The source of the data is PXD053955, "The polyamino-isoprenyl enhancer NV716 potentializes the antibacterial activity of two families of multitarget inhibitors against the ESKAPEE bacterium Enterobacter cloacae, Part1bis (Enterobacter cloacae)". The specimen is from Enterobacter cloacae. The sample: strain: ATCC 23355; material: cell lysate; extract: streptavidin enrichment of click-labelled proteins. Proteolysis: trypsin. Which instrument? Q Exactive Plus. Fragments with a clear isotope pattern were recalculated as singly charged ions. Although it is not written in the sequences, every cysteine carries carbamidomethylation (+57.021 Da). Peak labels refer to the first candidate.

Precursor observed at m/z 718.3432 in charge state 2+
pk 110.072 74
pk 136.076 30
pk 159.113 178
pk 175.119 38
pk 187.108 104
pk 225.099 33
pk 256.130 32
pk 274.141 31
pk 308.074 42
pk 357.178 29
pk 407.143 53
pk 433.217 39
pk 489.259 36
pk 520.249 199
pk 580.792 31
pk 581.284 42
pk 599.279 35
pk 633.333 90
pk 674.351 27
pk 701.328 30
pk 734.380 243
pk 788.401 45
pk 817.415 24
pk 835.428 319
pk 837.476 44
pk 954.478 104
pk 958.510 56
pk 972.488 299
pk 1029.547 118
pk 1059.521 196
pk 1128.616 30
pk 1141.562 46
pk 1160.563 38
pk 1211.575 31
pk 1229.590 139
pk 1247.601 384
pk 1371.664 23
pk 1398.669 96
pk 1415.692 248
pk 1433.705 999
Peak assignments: y1 at 175.119, y7 at 788.401, y9 at 958.510, y10 at 1029.547, y11 at 1128.616, b2 at 308.074, b3 at 407.143
Possible sequences:
  M[+15.9949]CVAGLNASNVQR: 0.90
Mods: oxidation on M1 | Theoretical neutral mass: 1434.6708 Da | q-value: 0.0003 | Precursor neutral mass: 1434.672 Da | Order not shown by the fragments: M1-C2, G5-L6, N7-Q12